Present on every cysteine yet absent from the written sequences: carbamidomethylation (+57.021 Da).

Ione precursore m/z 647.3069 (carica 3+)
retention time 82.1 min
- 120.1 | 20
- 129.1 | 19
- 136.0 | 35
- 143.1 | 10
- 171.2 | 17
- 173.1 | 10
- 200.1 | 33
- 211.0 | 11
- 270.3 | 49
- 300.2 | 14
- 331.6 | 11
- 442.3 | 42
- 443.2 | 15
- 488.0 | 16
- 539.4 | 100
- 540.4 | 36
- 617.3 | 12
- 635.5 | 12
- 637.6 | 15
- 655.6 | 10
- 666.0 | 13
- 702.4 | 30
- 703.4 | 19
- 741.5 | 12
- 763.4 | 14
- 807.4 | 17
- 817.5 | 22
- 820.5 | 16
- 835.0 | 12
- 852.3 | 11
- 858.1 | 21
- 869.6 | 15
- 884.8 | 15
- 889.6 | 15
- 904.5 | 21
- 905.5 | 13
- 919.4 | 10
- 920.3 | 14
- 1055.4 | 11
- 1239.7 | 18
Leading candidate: GKPMCVESFSDYPPLGR
Conf.: almost certain
Could also be: nothing close
Modifications: only the fixed ones
Calculated monoisotopic mass: 1938.8968 Da
Mass error: +1.1 ppm
Bonds covered: 6 of 16
Neutral mass: 1938.899 Da
Order not shown by the fragments: G1-F9, L15-R17
Ion assignments: 120.1 -> immonium F | 136.0 -> immonium Y | 173.1 -> y3++ | 270.3 -> y5++ | 442.3 -> y4 | 443.2 -> y4 13C | 539.4 -> y5 | 540.4 -> y5 13C | 702.4 -> y6 | 817.5 -> y7 | 820.5 -> y14-H2O++ | 904.5 -> y8 | 905.5 -> y8 13C

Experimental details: This one is from Homo sapiens. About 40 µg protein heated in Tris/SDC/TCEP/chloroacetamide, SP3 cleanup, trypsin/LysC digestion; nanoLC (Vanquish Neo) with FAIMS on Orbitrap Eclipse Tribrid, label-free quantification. The protease used was trypsin. Spectra from Orbitrap Eclipse, fragmentation method HCD. Expect fragment mass errors of up to 0.5 m/z.